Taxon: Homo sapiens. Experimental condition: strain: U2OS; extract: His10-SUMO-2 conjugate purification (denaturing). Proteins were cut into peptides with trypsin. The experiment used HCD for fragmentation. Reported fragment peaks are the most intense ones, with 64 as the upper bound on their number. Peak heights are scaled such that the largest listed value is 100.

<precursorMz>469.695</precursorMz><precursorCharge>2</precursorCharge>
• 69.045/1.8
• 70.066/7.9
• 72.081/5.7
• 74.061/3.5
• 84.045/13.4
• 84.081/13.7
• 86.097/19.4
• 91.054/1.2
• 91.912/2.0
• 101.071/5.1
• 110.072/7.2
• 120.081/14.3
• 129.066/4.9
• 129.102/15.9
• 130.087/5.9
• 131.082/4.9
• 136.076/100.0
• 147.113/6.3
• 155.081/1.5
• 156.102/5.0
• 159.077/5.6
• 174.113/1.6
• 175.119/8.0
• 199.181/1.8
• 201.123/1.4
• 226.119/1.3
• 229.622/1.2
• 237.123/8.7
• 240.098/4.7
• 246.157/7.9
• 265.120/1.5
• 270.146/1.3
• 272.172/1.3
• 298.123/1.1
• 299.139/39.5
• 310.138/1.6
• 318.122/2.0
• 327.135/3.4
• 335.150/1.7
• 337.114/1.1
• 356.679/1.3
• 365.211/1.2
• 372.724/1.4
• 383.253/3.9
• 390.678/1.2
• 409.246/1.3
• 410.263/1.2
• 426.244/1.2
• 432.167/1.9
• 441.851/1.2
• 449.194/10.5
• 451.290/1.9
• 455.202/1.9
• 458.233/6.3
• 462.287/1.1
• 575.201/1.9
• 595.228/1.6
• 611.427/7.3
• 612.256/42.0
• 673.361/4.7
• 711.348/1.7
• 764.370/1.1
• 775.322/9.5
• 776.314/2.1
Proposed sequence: YYYNC(+57.02)R
Estimated confidence: 0.98
Protein: WW domain-containing adapter protein with coiled-coil (WAC, Q9BTA9) | Species: Homo sapiens | Observed mass: 937.375 Da | Residues the ladder does not order: none
Peak annotations:
• 69.045/1.8 ?
• 70.066/7.9 ?
• 72.081/5.7 ?
• 74.061/3.5 ?
• 84.045/13.4 ?
• 84.081/13.7 ?
• 86.097/19.4 ?
• 91.054/1.2 ?
• 91.912/2.0 ?
• 101.071/5.1 ?
• 110.072/7.2 ?
• 120.081/14.3 ?
• 129.066/4.9 ?
• 129.102/15.9 ?
• 130.087/5.9 ?
• 131.082/4.9 ?
• 136.076/100.0 imm(Y)
• 147.113/6.3 ?
• 155.081/1.5 ?
• 156.102/5.0 ?
• 159.077/5.6 ?
• 174.113/1.6 ?
• 175.119/8.0 y1
• 199.181/1.8 ?
• 201.123/1.4 ?
• 226.119/1.3 ?
• 229.622/1.2 ?
• 237.123/8.7 ?
• 240.098/4.7 ?
• 246.157/7.9 ?
• 265.120/1.5 ?
• 270.146/1.3 ?
• 272.172/1.3 ?
• 298.123/1.1 y4-NH3++
• 299.139/39.5 a2
• 310.138/1.6 ?
• 318.122/2.0 y2-NH3
• 327.135/3.4 b2
• 335.150/1.7 y2
• 337.114/1.1 ?
• 356.679/1.3 ?
• 365.211/1.2 ?
• 372.724/1.4 ?
• 383.253/3.9 ?
• 390.678/1.2 ?
• 409.246/1.3 ?
• 410.263/1.2 ?
• 426.244/1.2 ?
• 432.167/1.9 y3-NH3
• 441.851/1.2 ?
• 449.194/10.5 y3
• 451.290/1.9 ?
• 455.202/1.9 ?
• 458.233/6.3 ?
• 462.287/1.1 ?
• 575.201/1.9 ?
• 595.228/1.6 y4-NH3
• 611.427/7.3 ?
• 612.256/42.0 y4
• 673.361/4.7 ?
• 711.348/1.7 ?
• 764.370/1.1 ?
• 775.322/9.5 y5
• 776.314/2.1 ?